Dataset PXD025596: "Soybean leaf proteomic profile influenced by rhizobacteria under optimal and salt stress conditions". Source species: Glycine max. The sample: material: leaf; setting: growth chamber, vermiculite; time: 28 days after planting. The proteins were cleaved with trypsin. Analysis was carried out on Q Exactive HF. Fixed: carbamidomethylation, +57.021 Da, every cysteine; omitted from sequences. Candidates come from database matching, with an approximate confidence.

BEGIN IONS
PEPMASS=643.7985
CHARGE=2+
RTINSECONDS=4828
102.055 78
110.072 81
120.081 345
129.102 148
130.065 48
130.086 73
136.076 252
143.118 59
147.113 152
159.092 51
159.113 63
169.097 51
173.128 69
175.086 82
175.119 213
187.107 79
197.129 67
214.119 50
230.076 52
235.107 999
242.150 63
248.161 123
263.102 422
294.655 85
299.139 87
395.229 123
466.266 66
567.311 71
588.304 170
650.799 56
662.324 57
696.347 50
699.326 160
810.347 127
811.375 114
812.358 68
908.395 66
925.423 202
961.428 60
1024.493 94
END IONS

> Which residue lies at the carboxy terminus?
Lysine (K)

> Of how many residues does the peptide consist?
11 residues long.

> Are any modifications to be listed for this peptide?
No, there is none to report.

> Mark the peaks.
147.113 → y1
248.161 → y2
395.229 → y3
466.266 → y4
567.311 → y5
696.347 → y6
811.375 → y7
925.423 → y8
1024.493 → y9
263.102 → b2
129.102 → y1-H2O
130.086 → y1-NH3
908.395 → y8-NH3
235.107 → a2
214.119 → internal VN
230.076 → internal ND
102.055 → imm. E
120.081 → imm. F

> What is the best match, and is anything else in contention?
DFVNDETAFTK (confident, 99%)

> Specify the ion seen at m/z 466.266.
Peak at m/z 466.266, assigned y4: the last 4 residues (AFTK), charge 1+.

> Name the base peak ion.
The peak at m/z 235.107 is assigned to a2, which represents the first 2 residues (DF), charge 1+, minus CO.